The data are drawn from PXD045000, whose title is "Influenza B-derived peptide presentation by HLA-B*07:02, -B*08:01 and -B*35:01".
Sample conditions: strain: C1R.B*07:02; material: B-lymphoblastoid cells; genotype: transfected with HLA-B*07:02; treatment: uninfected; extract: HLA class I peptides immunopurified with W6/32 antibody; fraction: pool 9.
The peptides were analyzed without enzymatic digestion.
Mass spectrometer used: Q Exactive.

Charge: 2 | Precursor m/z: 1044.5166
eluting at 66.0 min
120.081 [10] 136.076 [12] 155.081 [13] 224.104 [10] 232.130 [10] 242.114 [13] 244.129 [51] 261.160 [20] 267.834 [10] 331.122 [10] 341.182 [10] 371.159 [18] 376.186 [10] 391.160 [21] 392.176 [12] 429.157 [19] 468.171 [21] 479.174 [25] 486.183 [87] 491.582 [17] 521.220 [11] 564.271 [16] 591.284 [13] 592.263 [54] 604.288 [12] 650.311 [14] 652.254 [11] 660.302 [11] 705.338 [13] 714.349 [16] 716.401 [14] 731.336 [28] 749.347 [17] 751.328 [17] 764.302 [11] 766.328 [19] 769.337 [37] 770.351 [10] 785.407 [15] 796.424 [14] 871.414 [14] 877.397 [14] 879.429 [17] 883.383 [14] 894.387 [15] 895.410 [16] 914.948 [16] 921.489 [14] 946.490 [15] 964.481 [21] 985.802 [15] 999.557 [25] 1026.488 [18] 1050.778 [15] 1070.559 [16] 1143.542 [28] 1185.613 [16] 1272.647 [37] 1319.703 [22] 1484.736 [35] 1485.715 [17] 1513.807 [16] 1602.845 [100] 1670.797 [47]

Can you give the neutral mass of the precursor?
2087.019 Da, which is the difference m/z − 1.00728 multiplied by 2.

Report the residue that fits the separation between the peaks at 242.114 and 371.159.
Gap of 129.045 observed, consistent with residue mass 129.043 for glutamate (E).

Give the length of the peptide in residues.
21 residues long.

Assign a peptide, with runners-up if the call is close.
1. GPSEDPSVNFLKNVGESVAAA | very strong, 99%

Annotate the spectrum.
y16 1602.845, b5 486.183, b16 1670.797, b8 769.337, b14 1484.736, b11 1143.542, y13 1319.703, b5-H2O 468.171, b19 2+ 964.481, FL internal 261.160, b4 371.159, b17 2+ 879.429, b8-H2O 751.328, y18-H2O 2+ 914.948, b9 883.383, b3 242.114, b2 155.081, y7 604.288, b7-H2O 652.254, y3 232.130, F immonium 120.081, b3-H2O 224.104

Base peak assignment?
m/z: 1602.845 | Ion: y16 | Description: the last 16 residues (PSVNFLKNVGESVAAA), charge 1+

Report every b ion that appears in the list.
b2, b3, b4, b5, b8, b9, b11, b14, b16, b17 and b19.

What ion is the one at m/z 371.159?
m/z 371.159 is due to b4, that is, the first 4 residues (GPSE), charge 1+.

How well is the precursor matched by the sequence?
Expected m/z 1044.5158; deviation +0.7 ppm.